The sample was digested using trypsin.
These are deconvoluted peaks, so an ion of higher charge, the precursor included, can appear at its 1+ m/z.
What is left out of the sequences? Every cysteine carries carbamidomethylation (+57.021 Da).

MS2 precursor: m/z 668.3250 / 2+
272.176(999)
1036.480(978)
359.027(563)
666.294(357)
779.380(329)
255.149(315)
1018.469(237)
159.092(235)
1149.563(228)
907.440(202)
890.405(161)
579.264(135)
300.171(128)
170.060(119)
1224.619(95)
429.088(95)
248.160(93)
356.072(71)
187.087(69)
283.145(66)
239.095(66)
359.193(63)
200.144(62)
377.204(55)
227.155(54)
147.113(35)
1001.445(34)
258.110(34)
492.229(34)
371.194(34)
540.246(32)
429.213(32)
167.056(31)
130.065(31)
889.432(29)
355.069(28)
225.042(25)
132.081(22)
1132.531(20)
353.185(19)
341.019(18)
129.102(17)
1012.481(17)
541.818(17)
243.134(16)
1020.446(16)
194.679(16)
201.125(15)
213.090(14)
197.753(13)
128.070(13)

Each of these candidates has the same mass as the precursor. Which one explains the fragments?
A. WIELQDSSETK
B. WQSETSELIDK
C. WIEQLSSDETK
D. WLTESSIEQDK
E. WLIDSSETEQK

Select C (WIEQLSSDETK).

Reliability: almost certain
What each peak is: 129.102: y(1)-H2O, 147.113: y(1), 159.092: immonium W, 201.125: internal-LS, 243.134: internal-IE, 248.160: y(2), 258.110: internal-EQ, 272.176: a(2), 300.171: b(2), 353.185: internal-IEQ-H2O, 359.193: y(3)-H2O, 371.194: internal-IEQ, 377.204: y(3), 429.213: b(3), 492.229: y(4), 540.246: b(4)-NH3, 579.264: y(5), 666.294: y(6), 779.380: y(7), 889.432: y(8)-H2O, 890.405: y(8)-NH3, 907.440: y(8), 1018.469: y(9)-H2O, 1036.480: y(9), 1132.531: y(10)-NH3, 1149.563: y(10)